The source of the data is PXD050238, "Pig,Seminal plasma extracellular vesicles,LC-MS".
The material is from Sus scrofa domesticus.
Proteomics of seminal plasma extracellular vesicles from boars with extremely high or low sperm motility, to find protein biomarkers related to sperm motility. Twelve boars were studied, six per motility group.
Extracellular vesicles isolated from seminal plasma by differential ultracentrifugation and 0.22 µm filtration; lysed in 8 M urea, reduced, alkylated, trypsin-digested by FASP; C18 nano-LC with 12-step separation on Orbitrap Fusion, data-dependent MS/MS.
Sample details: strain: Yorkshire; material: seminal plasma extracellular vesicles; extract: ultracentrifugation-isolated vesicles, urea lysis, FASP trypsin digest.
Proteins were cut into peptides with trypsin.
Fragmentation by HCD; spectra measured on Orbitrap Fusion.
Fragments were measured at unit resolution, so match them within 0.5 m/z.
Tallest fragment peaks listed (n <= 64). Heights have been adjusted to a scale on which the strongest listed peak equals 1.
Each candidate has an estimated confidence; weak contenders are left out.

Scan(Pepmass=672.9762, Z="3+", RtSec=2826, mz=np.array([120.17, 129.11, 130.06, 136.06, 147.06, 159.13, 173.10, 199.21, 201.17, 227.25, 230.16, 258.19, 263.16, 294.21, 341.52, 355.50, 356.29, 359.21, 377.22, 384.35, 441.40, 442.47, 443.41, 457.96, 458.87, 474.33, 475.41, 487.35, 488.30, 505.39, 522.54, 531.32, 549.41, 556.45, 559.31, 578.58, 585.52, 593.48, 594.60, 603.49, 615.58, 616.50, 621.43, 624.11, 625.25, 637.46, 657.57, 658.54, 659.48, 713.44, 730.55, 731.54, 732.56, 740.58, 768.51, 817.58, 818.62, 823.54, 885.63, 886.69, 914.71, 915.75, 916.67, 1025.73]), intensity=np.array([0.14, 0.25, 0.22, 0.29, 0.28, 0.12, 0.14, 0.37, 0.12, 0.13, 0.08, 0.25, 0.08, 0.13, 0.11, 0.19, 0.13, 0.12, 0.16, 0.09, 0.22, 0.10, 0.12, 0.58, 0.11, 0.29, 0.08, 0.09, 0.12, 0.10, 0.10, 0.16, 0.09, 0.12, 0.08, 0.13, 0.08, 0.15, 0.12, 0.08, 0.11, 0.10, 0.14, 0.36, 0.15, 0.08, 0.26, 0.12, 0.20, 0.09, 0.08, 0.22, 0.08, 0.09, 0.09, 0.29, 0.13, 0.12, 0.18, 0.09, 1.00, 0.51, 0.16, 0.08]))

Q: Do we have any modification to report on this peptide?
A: Yes, this peptide has oxidation on M5 and carbamidomethylation on C12.

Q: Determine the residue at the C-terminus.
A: The residue is lysine (K).

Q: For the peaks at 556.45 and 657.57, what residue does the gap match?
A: Here the gap is 101.12, a match for threonine (T) with its residue mass of 101.05.

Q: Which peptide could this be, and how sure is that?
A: LIQNM[Oxidation]DATAEPC[Carbamidomethyl]TDFFK (firm, 99%)

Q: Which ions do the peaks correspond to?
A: 120.17 -> imm F, 199.21 -> a2, 355.50 -> b3, 441.40 -> y3, 443.41 -> b8-H2O++, 457.96 -> y7++, 522.54 -> y8++, 556.45 -> y4, 657.57 -> y5, 658.54 -> y5 isotope, 731.54 -> b6, 732.56 -> b6 isotope, 817.58 -> y6, 818.62 -> y6 isotope, 885.63 -> b8-H2O, 886.69 -> b8-H2O isotope, 914.71 -> y7, 915.75 -> y7 isotope

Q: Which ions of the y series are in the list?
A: y3, y4, y5, y6, y7 and y8.

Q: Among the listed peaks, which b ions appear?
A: b3 and b6.

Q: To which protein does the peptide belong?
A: Neprilysin (A0A8D2ADQ3), residues 69 to 85 (other genes whose proteins hold it: 2).